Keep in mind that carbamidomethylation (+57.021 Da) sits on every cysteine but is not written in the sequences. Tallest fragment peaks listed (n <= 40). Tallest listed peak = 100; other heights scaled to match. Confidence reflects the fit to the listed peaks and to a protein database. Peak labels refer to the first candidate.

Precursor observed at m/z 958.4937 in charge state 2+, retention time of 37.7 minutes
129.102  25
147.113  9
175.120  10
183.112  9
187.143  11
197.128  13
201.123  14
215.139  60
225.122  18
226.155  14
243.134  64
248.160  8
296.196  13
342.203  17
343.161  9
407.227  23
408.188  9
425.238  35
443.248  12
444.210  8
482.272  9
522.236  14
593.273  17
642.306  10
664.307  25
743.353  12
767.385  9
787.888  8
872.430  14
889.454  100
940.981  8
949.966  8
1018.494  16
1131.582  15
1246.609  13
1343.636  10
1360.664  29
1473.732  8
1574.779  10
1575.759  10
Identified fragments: y1 +K at 147.113; y2 +T at 248.160; y3 +C at 408.188; y4 +N at 522.236; y5 +A at 593.273; y6 +A at 664.307; y8 +PK at 889.454; y9 +E at 1018.494; y10 +L at 1131.582; y11 +D at 1246.609; y12 +N at 1360.664; y13 +L at 1473.732; y14 +T at 1574.779; y14^2 at 787.888; b2 +EL at 243.134; b3 +V at 342.203; b4 +T at 443.248; y1-H2O at 129.102; y8-NH3 at 872.430; y12-NH3 at 1343.636; b2-H2O at 225.122; b4-H2O at 425.238; b7-H2O at 767.385; a2 at 215.139; parent-NH3^2 at 949.966; VT-H2O internal at 183.112; VT internal at 201.123; PK internal at 226.155; LND internal at 343.161; TLND internal at 444.210; PKAAN internal at 482.272; PKAANC internal at 642.306
Proposed sequence: ELVTLNDLEPKAANCTK [99%]
Modifications: only the fixed ones
Calculated monoisotopic mass: 1914.9721 Da
Mass error: +0.4 ppm
Bonds covered: 14 of 16
Neutral mass: 1914.973 Da
Stretches of unproven order: E1-L2, P10-K11

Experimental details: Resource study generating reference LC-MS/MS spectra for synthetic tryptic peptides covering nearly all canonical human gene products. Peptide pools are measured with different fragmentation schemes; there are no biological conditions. Sample details: run type: standard. Peptide fragmentation: HCD. The sample consists of synthetic peptides.